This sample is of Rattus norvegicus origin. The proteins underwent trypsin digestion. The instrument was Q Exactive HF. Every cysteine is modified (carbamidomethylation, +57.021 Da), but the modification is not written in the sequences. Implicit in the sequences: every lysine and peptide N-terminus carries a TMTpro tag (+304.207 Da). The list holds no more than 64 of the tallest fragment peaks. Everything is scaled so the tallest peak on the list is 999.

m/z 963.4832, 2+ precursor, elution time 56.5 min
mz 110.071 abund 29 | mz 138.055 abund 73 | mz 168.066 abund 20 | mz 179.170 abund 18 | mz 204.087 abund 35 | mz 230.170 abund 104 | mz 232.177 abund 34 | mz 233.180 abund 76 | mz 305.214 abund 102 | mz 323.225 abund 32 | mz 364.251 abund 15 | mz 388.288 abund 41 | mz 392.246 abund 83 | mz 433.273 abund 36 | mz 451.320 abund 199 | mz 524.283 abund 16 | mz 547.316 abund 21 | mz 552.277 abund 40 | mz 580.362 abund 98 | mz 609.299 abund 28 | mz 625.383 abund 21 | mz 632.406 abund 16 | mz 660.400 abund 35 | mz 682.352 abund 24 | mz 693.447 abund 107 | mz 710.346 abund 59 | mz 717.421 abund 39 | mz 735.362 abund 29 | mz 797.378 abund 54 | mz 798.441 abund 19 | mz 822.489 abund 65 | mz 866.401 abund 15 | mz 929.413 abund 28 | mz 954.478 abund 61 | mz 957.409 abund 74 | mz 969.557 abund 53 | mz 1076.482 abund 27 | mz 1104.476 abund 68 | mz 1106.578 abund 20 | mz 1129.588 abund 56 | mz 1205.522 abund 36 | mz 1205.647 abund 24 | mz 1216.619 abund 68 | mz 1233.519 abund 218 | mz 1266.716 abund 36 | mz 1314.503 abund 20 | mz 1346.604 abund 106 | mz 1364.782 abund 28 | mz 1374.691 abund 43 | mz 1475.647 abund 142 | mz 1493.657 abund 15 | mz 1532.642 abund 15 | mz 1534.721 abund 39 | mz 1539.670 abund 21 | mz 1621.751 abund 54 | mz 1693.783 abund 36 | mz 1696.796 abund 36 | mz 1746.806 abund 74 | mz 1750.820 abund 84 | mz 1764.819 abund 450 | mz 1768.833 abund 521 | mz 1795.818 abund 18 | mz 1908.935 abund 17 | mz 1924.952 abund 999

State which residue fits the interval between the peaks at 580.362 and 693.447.
For a gap of 113.085, the match is leucine or isoleucine (L/I), with residue mass 113.084.

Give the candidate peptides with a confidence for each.
SCGTSCFELEK
Confidence: near certain

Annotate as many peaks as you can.
| m/z | ion |
|---|---|
| 305.214 | whole tag |
| 364.251 | a1 |
| 392.246 | b1 |
| 451.320 | y1 |
| 524.283 | a2 |
| 552.277 | b2 |
| 580.362 | y2 |
| 609.299 | b3 |
| 682.352 | a4 |
| 693.447 | y3 |
| 710.346 | b4 |
| 797.378 | b5 |
| 822.489 | y4 |
| 929.413 | a6 |
| 954.478 | precursor-H2O++ |
| 957.409 | b6 |
| 969.557 | y5 |
| 1076.482 | a7 |
| 1104.476 | b7 |
| 1129.588 | y6 |
| 1205.522 | a8 |
| 1216.619 | y7 |
| 1233.519 | b8 |
| 1346.604 | b9 |
| 1374.691 | y9 |
| 1475.647 | b10 |
| 1534.721 | y10 |

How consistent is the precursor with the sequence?
Using the theoretical m/z of 963.4833, one obtains an error of -0.1 ppm.